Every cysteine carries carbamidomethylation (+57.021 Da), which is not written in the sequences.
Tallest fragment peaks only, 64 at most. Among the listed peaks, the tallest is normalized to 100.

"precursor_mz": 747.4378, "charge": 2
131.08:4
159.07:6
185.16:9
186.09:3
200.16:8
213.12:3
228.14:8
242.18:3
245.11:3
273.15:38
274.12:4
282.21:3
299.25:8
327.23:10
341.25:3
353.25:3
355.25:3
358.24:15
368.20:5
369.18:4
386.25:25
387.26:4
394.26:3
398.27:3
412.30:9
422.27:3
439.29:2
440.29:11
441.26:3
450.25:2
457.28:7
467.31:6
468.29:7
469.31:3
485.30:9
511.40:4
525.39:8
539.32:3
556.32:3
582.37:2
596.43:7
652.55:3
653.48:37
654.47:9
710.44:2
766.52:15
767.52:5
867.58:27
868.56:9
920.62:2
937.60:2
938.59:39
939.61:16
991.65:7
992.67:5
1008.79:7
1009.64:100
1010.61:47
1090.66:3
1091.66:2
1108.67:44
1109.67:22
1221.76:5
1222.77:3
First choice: SANLVAATLGAILNR[+10.0083] (99%)
Modifications: a heavy SILAC label on R15
Elemental formula: C58[13C]6H114N16[15N]4O20
Explained intensity: 85%
Protein: Hexokinase-1 (HK1, P19367)
Residues: 382-396
Observed mass: 1492.861 Da
Marked peaks: a2 = 131.08, b2 = 159.07, y1 = 185.16, a3 = 245.11, b3 = 273.15, y2-NH3 = 282.21, y2 = 299.25, a4 = 358.24, b4-H2O = 368.20, b4 = 386.25, b4 isotope = 387.26, y3-H2O = 394.26, y3 = 412.30, a5 = 457.28, b5-H2O = 467.31, b5-NH3 = 468.29, b5 = 485.30, y4 = 525.39, b6-NH3 = 539.32, b6 = 556.32, y5 = 596.43, y6 = 653.48, y6 isotope = 654.47, b8-H2O = 710.44, y7 = 766.52, y7 isotope = 767.52, y8 = 867.58, y8 isotope = 868.56, y9-H2O = 920.62, y9 = 938.59, y9 isotope = 939.61, y10-H2O = 991.65, y10 = 1009.64, y10 isotope = 1010.61, y11-H2O = 1090.66, y11 = 1108.67, y11 isotope = 1109.67, y12 = 1221.76, y12 isotope = 1222.77

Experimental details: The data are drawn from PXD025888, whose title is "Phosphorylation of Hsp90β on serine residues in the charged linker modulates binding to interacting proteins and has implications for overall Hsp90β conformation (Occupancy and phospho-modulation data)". The sample was prepared from Homo sapiens. Mass spectrometer used: Orbitrap Fusion. Fragments were measured at unit resolution, so match them within 0.5 m/z.